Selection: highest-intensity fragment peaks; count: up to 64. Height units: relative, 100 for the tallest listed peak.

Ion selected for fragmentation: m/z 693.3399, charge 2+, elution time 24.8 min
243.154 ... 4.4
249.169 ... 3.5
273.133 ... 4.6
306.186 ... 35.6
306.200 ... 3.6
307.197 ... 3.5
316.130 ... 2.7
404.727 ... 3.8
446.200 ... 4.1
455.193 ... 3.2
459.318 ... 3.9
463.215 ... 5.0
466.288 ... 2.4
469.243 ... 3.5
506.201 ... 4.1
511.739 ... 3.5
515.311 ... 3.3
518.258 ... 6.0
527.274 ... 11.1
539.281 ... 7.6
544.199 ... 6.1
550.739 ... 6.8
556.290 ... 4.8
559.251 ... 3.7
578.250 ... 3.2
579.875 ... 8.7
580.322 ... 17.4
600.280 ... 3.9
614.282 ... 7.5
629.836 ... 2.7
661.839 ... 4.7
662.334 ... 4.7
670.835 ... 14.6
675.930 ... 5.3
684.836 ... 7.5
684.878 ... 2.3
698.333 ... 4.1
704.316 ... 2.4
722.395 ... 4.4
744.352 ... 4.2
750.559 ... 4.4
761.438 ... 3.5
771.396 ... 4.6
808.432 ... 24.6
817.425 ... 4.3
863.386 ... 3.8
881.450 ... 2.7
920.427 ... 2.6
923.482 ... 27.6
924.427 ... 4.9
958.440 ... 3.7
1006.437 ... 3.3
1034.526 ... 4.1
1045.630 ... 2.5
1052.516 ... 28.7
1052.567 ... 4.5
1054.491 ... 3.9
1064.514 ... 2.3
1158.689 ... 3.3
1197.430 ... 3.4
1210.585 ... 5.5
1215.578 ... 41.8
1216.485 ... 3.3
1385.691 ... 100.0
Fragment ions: y3 +KYR 466.288, y4 +N 580.322, y6 +DI 808.432, y6^2 404.727, y7 +D 923.482, y8 +E 1052.516, y9 +Y 1215.578, b3 +[Carbamidomethyl]-LYE 463.215, b4 +D 578.250, a2 306.186, precursor-NH3^2 684.836
Leading candidate: [Carbamidomethyl]-LYEDDINKYR
Match confidence: 85%
Lower-ranked matches: none found
Mods: carbamidomethylation on the N-terminus
Theoretical neutral mass: 1384.6623 Da
Precursor mass error: +2.1 ppm
Share of listed intensity explained: 37%
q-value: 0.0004
Neutral mass: 1384.665 Da

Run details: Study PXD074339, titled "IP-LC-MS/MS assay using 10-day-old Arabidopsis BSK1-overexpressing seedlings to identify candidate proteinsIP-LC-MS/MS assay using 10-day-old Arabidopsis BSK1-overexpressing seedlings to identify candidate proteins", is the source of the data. The sample material stems from Arabidopsis thaliana. Recorded for this sample: material: seedlings; time: 10 days; extract: anti-GFP immunoprecipitation. Enzyme used for proteolysis: trypsin. Setup: timsTOF Pro, CID.